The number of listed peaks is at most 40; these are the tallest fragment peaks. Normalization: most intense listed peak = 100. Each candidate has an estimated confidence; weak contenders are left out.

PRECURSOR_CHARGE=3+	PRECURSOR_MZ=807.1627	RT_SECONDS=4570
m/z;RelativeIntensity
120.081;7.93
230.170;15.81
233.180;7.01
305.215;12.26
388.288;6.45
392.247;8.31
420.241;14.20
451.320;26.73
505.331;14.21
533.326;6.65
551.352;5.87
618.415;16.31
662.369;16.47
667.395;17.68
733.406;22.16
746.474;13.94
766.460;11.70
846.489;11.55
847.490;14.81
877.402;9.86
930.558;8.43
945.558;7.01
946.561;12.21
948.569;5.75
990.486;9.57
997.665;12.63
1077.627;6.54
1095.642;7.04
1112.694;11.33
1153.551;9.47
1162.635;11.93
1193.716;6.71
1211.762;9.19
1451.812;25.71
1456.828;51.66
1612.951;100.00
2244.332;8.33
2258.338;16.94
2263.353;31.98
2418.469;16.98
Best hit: (+304.21)-SLLQTTFLVDNK(+304.21)K(+304.21)
Confidence: very high, 99%
Alternative assignments: none close
Theoretical neutral mass: 2418.4668 Da
Mass error: -0.2 ppm
Intensity explained: 26%
Bond coverage: 10 of 12
Source protein: N-alpha-acetyltransferase 35, NatC auxiliary subunit (Naa35, Q6DKG0)
Peak assignments:
451.320  y1+
997.665  y3+
1112.694  y4+
1211.762  y5+
392.247  b1+
505.331  b2+
618.415  b3+
746.474  b4+
948.569  b6+
1095.642  b7+
930.558  b6-H2O+
1077.627  b7-H2O+
120.081  Imm-F
305.215  tag ion

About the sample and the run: This one is from Rattus norvegicus. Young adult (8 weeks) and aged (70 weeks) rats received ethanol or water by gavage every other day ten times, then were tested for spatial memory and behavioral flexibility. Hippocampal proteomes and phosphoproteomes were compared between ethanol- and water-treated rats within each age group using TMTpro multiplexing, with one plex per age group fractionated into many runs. The sample: material: hippocampus; time: young adult (8 weeks old at start); tmt mix: ethanol gavage and water gavage rats; fraction: 22. Digestion: trypsin. Spectrometer: Q Exactive HF.